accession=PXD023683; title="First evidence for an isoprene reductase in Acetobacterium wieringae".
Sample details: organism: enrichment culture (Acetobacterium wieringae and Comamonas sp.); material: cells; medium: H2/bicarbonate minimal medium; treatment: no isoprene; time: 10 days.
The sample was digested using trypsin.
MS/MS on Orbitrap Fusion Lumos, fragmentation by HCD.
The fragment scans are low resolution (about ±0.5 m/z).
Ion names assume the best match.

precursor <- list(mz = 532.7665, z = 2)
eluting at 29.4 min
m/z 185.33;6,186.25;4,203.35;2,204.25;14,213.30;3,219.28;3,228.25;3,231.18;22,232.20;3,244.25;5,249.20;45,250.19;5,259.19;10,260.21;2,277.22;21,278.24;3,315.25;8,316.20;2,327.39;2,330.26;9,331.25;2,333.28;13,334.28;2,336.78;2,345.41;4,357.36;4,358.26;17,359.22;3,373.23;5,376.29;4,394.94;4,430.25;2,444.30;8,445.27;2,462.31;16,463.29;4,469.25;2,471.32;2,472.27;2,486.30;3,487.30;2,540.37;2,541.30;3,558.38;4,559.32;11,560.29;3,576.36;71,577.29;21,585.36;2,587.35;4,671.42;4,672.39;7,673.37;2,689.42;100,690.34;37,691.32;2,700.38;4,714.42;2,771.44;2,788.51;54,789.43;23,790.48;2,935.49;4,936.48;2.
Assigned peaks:
204.25: y2
333.28: y3
462.31: y4
576.36: y5
689.42: y6
345.41: y6^2
788.51: y7
394.94: y7^2
935.49: y8
277.22: b2
376.29: b3
315.25: y3-18
444.30: y4-18
558.38: y5-18
559.32: y5-17
671.42: y6-18
672.39: y6-17
259.19: b2-18
358.26: b3-18
471.32: b4-18
585.36: b5-18
714.42: b6-18
249.20: a2
463.29: y4 isotope
560.29: y5-17 isotope
577.29: y5 isotope
673.37: y6-17 isotope
690.34: y6 isotope
789.43: y7 isotope
936.48: y8 isotope
Match: EFVLNEEGK
Conf.: 99%
Other possibilities: none found
PTMs: none | Formula: C47H73N11O17 | Theoretical neutral mass: 1063.5186 Da | Mass error: -0.1 ppm | Cleavages seen: 7 of 8 | Observed mass: 1063.518 Da